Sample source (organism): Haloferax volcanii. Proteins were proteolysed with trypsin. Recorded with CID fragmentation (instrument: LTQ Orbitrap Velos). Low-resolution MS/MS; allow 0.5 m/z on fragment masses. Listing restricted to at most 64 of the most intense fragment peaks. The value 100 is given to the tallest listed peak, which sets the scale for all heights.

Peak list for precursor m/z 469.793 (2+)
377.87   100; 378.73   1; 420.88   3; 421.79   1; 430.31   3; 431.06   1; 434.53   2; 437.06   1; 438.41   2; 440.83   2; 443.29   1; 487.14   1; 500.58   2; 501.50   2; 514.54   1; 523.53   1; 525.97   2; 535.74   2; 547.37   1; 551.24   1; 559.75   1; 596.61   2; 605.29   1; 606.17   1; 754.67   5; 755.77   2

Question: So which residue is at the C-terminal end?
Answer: R, that is, arginine.

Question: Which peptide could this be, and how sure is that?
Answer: AIPGVINVR
Probability: 0.90
Not ruled out: nothing close

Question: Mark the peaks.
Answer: 501.50 is y4, 754.67 is y7, 377.87 is y7++, 755.77 is y7 isotope

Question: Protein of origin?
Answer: AsnC family transcriptional regulator (JK351_05665, A0A8T5CBP0), residues 95 to 103; number of other genes with the same peptide: 1.